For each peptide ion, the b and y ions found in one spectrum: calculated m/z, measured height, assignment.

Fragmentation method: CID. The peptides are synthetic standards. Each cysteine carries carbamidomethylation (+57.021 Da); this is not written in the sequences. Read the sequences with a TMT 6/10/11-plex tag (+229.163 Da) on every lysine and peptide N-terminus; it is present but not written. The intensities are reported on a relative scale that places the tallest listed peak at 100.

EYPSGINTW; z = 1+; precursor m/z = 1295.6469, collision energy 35
359.213 3 b1
522.276 68 b2
619.329 9 b3
677.325 1 y6
706.361 26 b4
763.382 65 b5
774.378 62 y7
876.466 95 b6
937.441 73 y8
990.509 100 b7
1091.557 86 b8

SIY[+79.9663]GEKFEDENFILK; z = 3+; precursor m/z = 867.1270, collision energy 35
301.726 1 y3++
317.202 7 b1
375.260 3 y4++
376.276 42 y1
430.286 7 b2
432.281 1 y5++
489.360 52 y2
554.316 1 y7++
602.444 35 y3
608.823 19 b6++
673.316 12 b3
682.357 14 b7++
692.372 2 y9++
730.337 4 b4
746.878 30 b8++
749.512 32 y4
804.392 91 b9++
859.380 3 b5
868.913 2 b10++
871.000 14 y10++
925.934 34 b11++
935.522 6 y11++
964.032 12 y12++
992.598 100 y6
999.469 51 b12++
1056.011 45 b13++
1085.547 17 y13++
1107.625 28 y7
1112.553 33 b14++
1142.089 10 y14++
1216.638 2 b6
1236.667 12 y8
1383.736 12 y9
1492.749 1 b8
1607.776 2 b9

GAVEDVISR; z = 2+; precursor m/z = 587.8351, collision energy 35
175.119 4 y1
262.151 7 y2
287.192 2 b1
358.229 8 b2
375.235 2 y3
457.297 11 b3
474.303 87 y4
701.367 100 b5
718.373 4 y6
800.435 21 b6
817.441 5 y7
888.479 6 y8
913.519 27 b7
1000.551 11 b8

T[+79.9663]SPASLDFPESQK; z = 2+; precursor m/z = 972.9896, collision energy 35
376.276 14 y1
411.184 29 b1
498.216 13 b2
504.334 7 y2
540.282 1 y7++
591.366 39 y3
595.269 5 b3
666.306 9 b4
720.409 9 y4
724.385 3 y11++
753.338 2 b5
767.901 2 y12++
817.462 81 y5
866.422 10 b6
964.530 100 y6
981.449 50 b7
1079.557 36 y7
1128.518 37 b8
1192.641 15 y8
1279.673 15 y9
1350.710 12 y10
1354.613 10 b10
1441.645 1 b11
1447.763 57 y11
1534.795 58 y12
1569.703 4 b12

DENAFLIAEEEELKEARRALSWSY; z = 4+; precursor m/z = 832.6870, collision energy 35
269.113 1 y2
345.197 4 b1
474.240 5 b2
519.778 1 y8++
555.296 21 y9++
570.328 14 y12+++
588.283 10 b3
613.342 13 y13+++
619.817 2 y10++
656.356 11 y14+++
659.320 37 b4
699.371 10 y15+++
742.385 7 y16+++
766.064 21 y17+++
798.446 4 y11++
803.759 35 y18+++
806.388 53 b5
816.100 4 b17+++
841.453 4 y19+++
854.988 5 y12++
882.447 2 y7
890.476 8 y20+++
891.813 2 b19+++
914.155 2 y21+++
919.472 50 b6
952.169 5 y22+++
958.518 3 b21+++
984.031 17 y14++
995.184 10 y23+++
1032.556 7 b7
1048.552 18 y15++
1049.556 13 b23+++
1103.593 6 b8
1110.078 23 b15++
1113.074 38 y16++
1145.596 3 b16++
1148.592 100 y17++
1205.134 53 y18++
1232.636 3 b9
1261.676 21 y19++
1335.210 6 y20++
1361.679 3 b10
1490.721 2 b11
1492.272 1 y23++
1619.764 2 b12

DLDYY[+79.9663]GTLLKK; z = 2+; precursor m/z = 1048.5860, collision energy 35
345.197 23 b1
376.276 49 y1
458.281 11 b2
530.878 3 y5++
559.389 5 y6++
573.308 93 b3
733.534 37 y2
736.371 9 b4
762.436 46 y8++
819.949 11 y9++
846.618 30 y3
860.952 24 b10++
876.491 100 y10++
959.702 34 y4
979.401 17 b5
1036.423 20 b6
1060.749 7 y5
1117.771 23 y6
1137.470 2 b7
1250.554 9 b8
1360.801 7 y7
1363.638 20 b9
1523.864 72 y8
1638.891 13 y9
1720.896 16 b10
1751.975 18 y10

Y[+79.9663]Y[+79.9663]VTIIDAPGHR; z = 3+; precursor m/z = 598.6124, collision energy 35
175.119 4 y1
233.630 10 y4++
269.148 17 y5++
312.178 3 y2
326.662 5 y6++
369.199 10 y3
383.204 33 y7++
439.746 12 y8++
466.252 76 y4
473.200 5 b1
490.270 10 y9++
537.289 45 y5
539.804 8 y10++
652.316 100 y6
661.319 2 y11++
716.230 4 b2
765.400 65 y7
810.359 12 b11++
815.298 22 b3
878.484 6 y8
916.346 40 b4
1029.430 45 b5
1142.514 4 b6
1257.541 8 b7
1328.578 2 b8

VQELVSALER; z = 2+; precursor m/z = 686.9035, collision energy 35
304.162 2 y2
329.239 32 b1
417.246 4 y3
457.297 23 b2
488.283 8 y4
575.315 24 y5
586.340 68 b3
674.383 22 y6
699.424 55 b4
787.467 58 y7
798.492 56 b5
885.524 27 b6
916.510 34 y8
956.561 35 b7
1044.568 100 y9
1069.646 30 b8
1198.688 56 b9

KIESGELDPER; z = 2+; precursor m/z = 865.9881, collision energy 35
401.214 53 y3
551.829 1 b6++
587.428 6 b1
629.325 4 y5
665.885 11 b8++
700.512 3 b2
778.932 1 b10++
815.389 1 y7
829.555 8 b3
902.421 6 y8
916.587 1 b4
1031.464 2 y9
1102.651 9 b6
1144.548 3 y10
1215.735 2 b7
1330.762 100 b8
1556.857 4 b10

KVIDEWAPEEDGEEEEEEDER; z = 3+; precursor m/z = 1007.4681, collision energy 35
304.162 8 y2
343.752 3 b2++
400.294 4 b3++
419.188 2 y3
457.807 49 b4++
522.329 27 b5++
532.704 1 y8++
548.231 4 y4
587.428 5 b1
615.368 46 b6++
650.887 100 b7++
677.274 7 y5
686.497 3 b2
699.413 3 b8++
763.935 13 b9++
799.581 5 b3
806.316 9 y6
812.292 1 y13++
828.456 13 b10++
860.819 32 y14++
885.969 53 b11++
896.337 13 y15++
914.608 26 b4
935.359 12 y7
979.001 11 b13++
989.377 5 y16++
1043.650 25 b5
1064.401 14 y8
1108.044 10 b15++
1172.565 11 b16++
1193.444 4 y9
1229.729 21 b6
1237.087 8 b17++
1250.465 42 y10
1300.767 63 b7
1301.608 39 b18++
1359.121 39 b19++
1365.492 13 y11
1423.643 7 b20++
1494.535 9 y12
1526.862 1 b9
1623.578 3 y13
1720.630 39 y14
1770.931 2 b11
1791.667 5 y15
1977.747 1 y16

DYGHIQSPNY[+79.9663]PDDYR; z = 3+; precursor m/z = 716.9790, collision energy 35
338.182 65 y2
345.197 9 b1
351.674 30 b4++
408.216 13 b5++
453.209 13 y3
454.663 7 y6++
472.245 30 b6++
508.260 6 b2
511.684 5 y7++
515.761 14 b7++
560.211 41 y8++
564.288 2 b8++
565.282 17 b3
568.236 3 y4
603.727 18 y9++
621.309 7 b9++
665.289 32 y5
667.756 39 y10++
702.341 70 b4
724.298 2 y11++
742.824 27 b10++
791.350 4 b11++
792.828 5 y12++
815.425 24 b5
848.864 15 b12++
902.870 7 y14++
906.377 100 b13++
908.319 6 y6
943.484 18 b6
987.909 11 b14++
1022.362 5 y7
1030.516 14 b7
1119.414 22 y8
1206.446 17 y9
1241.611 1 b9
1334.505 1 y10

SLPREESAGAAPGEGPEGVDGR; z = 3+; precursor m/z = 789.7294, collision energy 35
232.140 13 y2
317.202 2 b1
342.224 2 b4++
347.167 2 y3
365.180 1 y7++
393.691 1 y8++
406.745 2 b5++
430.286 6 b2
446.236 1 y4
471.266 11 b6++
503.257 19 y5
514.782 2 b7++
527.339 1 b3
535.249 22 y11++
550.301 3 b8++
570.768 5 y12++
578.812 6 b9++
606.286 2 y13++
614.330 36 b10++
632.300 4 y6
634.797 2 y14++
649.849 73 b11++
670.315 2 y15++
683.440 4 b4
698.375 3 b12++
713.831 3 y16++
726.886 11 b13++
729.353 12 y7
778.353 10 y17++
819.918 12 b15++
868.444 2 b16++
915.417 2 y9
920.925 1 y19++
932.966 23 b17++
941.525 2 b6
961.476 6 b18++
969.451 4 y20++
972.438 8 y10
1011.010 6 b19++
1025.993 3 y21++
1068.524 100 b20++
1069.491 54 y11
1097.035 8 b21++
1099.594 2 b8
1140.528 2 y12
1156.616 2 b9
1211.565 1 y13
1227.653 8 b10
1268.587 2 y14
1298.690 21 b11
1426.656 3 y16
1581.807 1 b14

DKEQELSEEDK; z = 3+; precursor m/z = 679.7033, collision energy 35
345.197 17 b1
351.731 3 b2++
375.198 3 y4++
376.276 53 y1
416.252 24 b3++
480.282 28 b4++
491.303 18 y2
544.803 74 b5++
601.345 39 b6++
603.806 2 y8++
620.345 25 y3
644.861 22 b7++
668.328 3 y9++
702.455 1 b2
709.382 24 b8++
749.388 18 y4
773.904 20 b9++
831.498 100 b3
836.420 45 y5
846.956 23 y10++
949.504 22 y6
959.556 3 b4
1078.547 5 y7
1088.599 5 b5
1201.683 4 b6
1206.605 4 y8
1335.648 2 y9